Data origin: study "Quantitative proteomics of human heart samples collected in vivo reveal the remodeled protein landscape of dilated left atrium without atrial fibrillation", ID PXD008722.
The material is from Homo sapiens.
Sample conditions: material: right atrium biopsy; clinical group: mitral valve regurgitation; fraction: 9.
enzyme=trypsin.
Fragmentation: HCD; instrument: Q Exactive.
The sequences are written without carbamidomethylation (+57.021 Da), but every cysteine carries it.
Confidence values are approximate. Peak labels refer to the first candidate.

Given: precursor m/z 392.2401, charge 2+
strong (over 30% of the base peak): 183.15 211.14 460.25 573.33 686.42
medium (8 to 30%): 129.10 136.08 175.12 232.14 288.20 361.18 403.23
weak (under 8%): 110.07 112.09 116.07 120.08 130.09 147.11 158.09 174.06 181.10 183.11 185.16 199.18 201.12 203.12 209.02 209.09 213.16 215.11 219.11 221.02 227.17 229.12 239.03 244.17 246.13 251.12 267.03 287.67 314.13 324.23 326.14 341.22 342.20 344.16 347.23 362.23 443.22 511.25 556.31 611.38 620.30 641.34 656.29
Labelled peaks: y1 at 175.12, y2 at 232.14, y3 at 361.18, y4 at 460.25, y5 at 573.33, y6 at 686.42, b2 at 211.14, b3 at 324.23, y1-NH3 at 158.09, y2-NH3 at 215.11, y3-NH3 at 344.16, y4-NH3 at 443.22, y5-NH3 at 556.31, a2 at 183.15, internal LV-CO at 185.16, internal LL-CO at 199.18, internal VE-CO at 201.12, internal LV at 213.16, internal LL at 227.17, internal VE at 229.12, internal LVE at 342.20, imm R-NH3 at 112.09
Putative peptide: PLLVEGR (high, 99%)
Modified residues: none
Elemental formula: C35H62N10O10
Calculated mass: 782.4650 Da
Share of listed intensity explained: 76%
Bonds covered: 6 of 6
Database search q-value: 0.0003